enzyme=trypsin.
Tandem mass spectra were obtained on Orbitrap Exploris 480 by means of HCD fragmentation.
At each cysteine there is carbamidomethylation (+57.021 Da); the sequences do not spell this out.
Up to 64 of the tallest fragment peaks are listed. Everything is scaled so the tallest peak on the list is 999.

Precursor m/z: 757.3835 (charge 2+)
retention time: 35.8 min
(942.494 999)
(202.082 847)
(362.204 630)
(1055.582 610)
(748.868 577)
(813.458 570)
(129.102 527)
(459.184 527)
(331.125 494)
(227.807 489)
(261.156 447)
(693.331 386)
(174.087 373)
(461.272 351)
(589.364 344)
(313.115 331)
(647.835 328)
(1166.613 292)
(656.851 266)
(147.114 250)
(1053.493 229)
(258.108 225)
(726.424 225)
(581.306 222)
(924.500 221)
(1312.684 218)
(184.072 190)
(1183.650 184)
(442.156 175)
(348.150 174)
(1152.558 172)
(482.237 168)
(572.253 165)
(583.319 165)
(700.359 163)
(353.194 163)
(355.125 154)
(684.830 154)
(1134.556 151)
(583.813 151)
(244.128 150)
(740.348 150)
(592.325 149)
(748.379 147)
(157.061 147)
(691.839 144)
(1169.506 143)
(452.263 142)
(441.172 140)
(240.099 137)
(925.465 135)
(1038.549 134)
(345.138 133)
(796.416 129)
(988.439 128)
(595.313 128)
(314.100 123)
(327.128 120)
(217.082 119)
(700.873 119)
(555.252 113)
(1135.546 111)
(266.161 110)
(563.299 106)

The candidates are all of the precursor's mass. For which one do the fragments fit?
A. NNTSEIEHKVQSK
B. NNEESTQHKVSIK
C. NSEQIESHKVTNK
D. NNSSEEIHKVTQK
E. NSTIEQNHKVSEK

C, peptide NSEQIESHKVTNK. Totals of matched b and y ions: 8 for A, 2 for B, 19 for C, 2 for D and 5 for E.

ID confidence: 99%
Assignments: 942.494 [y8], 202.082 [b2], 362.204 [y3], 1055.582 [y9], 748.868 [precursor-NH3²⁺], 813.458 [y7], 129.102 [y1-H2O], 459.184 [b4], 331.125 [b3], 261.156 [y2], 174.087 [a2], 461.272 [y4], 589.364 [y5], 313.115 [b3-H2O], 647.835 [y11-H2O²⁺], 1166.613 [y10-NH3], 656.851 [y11²⁺], 147.114 [y1], 1053.493 [b9], 258.108 [internal EQ], 726.424 [y6], 924.500 [y8-H2O], 1312.684 [y11], 184.072 [b2-H2O], 1183.650 [y10], 442.156 [b4-NH3], 1152.558 [b10], 482.237 [internal ESHK], 583.319 [y10-H2O²⁺], 700.359 [y12²⁺], 353.194 [internal SHK], 1134.556 [b10-H2O], 583.813 [y10-NH3²⁺], 244.128 [y2-NH3], 592.325 [y10²⁺], 748.379 [precursor-H2O²⁺], 691.839 [y12-NH3²⁺], 452.263 [internal SHKV], 441.172 [b4-H2O], 240.099 [internal EQ-H2O], 925.465 [y8-NH3], 1038.549 [y9-NH3], 345.138 [internal SEQ], 314.100 [b3-NH3], 327.128 [internal SEQ-H2O], 217.082 [internal SE], 1135.546 [b10-NH3], 266.161 [internal HK]